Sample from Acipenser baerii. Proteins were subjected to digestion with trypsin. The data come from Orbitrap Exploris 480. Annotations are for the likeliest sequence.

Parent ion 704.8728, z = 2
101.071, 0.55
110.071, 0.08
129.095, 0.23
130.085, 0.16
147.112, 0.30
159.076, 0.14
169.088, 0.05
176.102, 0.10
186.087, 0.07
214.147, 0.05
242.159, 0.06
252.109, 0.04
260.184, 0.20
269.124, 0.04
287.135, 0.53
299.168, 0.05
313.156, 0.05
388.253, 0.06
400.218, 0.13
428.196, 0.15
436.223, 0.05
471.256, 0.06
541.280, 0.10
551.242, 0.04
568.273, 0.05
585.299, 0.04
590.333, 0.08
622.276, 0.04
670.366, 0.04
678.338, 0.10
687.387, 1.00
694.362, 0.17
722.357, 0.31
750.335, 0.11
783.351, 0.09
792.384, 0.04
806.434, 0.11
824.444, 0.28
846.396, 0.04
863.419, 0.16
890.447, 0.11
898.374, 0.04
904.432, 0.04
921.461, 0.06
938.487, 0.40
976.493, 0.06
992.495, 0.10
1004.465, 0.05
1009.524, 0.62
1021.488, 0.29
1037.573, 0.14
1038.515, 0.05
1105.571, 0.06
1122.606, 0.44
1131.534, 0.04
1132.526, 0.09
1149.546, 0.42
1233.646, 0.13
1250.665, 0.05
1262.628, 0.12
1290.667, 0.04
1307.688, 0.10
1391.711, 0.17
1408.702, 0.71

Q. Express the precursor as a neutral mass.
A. The value is 1407.731 Da, the product of (m/z − 1.00728) and 2.

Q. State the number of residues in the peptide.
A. Residue count: 13.

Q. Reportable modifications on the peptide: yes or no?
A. No, there is none to report.

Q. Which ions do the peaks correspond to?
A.
147.112,y_1 +K
388.253,y_3 +QI
590.333,y_5 +AM
687.387,y_6 +P
824.444,y_7 +H
938.487,y_8 +N
1009.524,y_9 +A
1122.606,y_10 +L
1250.665,y_11 +Q
1307.688,y_12 +G
159.076,b_2 +TG
287.135,b_3 +Q
400.218,b_4 +L
471.256,b_5 +A
585.299,b_6 +N
722.357,b_7 +H
890.447,b_9 +PA
1021.488,b_10 +M
1149.546,b_11 +Q
1262.628,b_12 +I
130.085,y_1-NH3
921.461,y_8-NH3
992.495,y_9-NH3
1105.571,y_10-NH3
1233.646,y_11-NH3
1290.667,y_12-NH3
269.124,b_3-H2O
568.273,b_6-NH3
1004.465,b_10-NH3
1131.534,b_11-H2O
1132.526,b_11-NH3
694.362,a_7
186.087,internal GQ
252.109,internal NH
428.196,internal PAMQ
541.280,internal PAMQI
101.071,immonium Q
110.071,immonium H

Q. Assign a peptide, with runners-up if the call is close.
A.
1) TGQLANHPAMQIK - 99%

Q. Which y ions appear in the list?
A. y1, y3, y5, y6, y7, y8, y9, y10, y11 and y12.

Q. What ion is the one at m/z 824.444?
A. m/z 824.444 is assigned as y_7, that is, the last 7 residues (HPAMQIK), charge 1+.